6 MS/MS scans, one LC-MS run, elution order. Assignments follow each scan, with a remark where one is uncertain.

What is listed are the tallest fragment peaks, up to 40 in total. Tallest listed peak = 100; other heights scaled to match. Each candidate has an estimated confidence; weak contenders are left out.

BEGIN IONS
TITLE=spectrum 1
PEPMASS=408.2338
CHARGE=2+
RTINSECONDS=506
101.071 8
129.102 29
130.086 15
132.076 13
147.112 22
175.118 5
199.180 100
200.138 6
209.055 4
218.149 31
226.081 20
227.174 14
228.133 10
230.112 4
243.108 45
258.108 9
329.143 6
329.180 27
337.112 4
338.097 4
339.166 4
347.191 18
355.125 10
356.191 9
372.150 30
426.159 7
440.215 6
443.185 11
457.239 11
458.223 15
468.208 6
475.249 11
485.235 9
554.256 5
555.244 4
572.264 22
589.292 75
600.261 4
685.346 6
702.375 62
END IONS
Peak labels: 147.112: y1 +K, 218.149: y2 +A, 347.191: y3 +E, 475.249: y4 +Q, 589.292: y5 +N, 702.375: y6 +L, 227.174: b2 +IL, 129.102: y1-H2O, 130.086: y1-NH3, 200.138: y2-H2O, 329.180: y3-H2O, 457.239: y4-H2O, 458.223: y4-NH3, 572.264: y5-NH3, 685.346: y6-NH3, 199.180: a2, 228.133: internal LN, 230.112: internal QE-CO, 243.108: internal NQ, 258.108: internal QE, 329.143: internal QEA, 356.191: internal LNQ, 372.150: internal NQE, 443.185: internal NQEA, 485.235: internal LNQE, 101.071: Imm-Q
Proposed sequence: ILNQEAK
Confidence in the match: secure

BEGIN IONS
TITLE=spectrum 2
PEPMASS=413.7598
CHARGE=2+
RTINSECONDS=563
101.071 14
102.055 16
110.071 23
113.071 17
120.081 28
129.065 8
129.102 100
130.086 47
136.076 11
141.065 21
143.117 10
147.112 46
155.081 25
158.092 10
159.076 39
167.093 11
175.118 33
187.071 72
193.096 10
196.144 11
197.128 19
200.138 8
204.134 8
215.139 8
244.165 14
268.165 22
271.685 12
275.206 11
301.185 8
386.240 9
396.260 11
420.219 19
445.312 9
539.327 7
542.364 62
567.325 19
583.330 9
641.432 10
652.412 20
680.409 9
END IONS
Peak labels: -
Proposed sequence: unidentified

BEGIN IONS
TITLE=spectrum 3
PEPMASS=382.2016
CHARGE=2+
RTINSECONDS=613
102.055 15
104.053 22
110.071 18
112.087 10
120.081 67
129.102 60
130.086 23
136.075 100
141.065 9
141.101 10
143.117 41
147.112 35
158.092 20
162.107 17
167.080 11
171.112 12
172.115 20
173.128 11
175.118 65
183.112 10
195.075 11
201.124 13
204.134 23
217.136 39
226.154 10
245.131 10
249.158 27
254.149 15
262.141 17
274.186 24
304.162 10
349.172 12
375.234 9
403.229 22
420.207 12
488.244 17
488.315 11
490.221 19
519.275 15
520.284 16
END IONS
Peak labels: 147.112: y1 +K, 262.141: y2 +D, 349.172: y3 +S, 420.207: y4 +A, 519.275: y5 +V, 245.131: b2 +ML, 129.102: y1-H2O, 130.086: y1-NH3, 217.136: a2, 104.053: Imm-M
Proposed sequence: MLVASDK
Confidence in the match: probable

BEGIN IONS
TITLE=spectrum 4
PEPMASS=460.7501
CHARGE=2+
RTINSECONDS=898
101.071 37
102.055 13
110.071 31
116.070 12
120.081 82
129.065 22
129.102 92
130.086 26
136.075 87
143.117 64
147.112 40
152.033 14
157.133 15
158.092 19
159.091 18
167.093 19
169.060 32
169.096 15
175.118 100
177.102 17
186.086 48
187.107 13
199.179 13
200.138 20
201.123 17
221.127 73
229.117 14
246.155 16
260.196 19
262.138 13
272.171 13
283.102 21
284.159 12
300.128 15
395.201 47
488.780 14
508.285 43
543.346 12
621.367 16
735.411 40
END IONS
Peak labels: 175.118: y1 +R, 395.201: y3 +GY, 508.285: y4 +L, 621.367: y5 +L, 735.411: y6 +N, 186.086: b2 +GQ, 300.128: b3 +N, 169.060: b2-NH3, 283.102: b3-NH3, 158.092: a2, 101.071: Imm-Q, 136.075: Imm-Y
Proposed sequence: GQNLLGYR
Confidence in the match: probable

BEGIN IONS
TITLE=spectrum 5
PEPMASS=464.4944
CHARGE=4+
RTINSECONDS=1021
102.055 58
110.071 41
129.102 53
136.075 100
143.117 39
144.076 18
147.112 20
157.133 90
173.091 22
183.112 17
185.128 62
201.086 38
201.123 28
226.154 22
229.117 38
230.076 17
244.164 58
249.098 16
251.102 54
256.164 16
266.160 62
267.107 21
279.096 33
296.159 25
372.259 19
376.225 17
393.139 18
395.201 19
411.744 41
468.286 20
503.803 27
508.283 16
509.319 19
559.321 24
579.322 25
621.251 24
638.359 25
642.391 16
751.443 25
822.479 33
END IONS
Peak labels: -
Proposed sequence: no peptide assigned

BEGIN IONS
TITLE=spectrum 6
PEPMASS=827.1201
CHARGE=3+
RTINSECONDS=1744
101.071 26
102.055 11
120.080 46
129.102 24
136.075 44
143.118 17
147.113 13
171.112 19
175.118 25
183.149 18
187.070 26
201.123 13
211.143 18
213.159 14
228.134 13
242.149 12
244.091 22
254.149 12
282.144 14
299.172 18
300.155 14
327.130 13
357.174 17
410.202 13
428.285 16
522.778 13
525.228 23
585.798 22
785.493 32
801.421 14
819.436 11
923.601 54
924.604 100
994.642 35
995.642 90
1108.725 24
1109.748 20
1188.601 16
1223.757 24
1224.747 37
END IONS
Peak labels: -
Proposed sequence: no peptide assigned

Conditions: Proteolysis: trypsin. The instrument in this experiment was Q Exactive HF; ions were fragmented by HCD.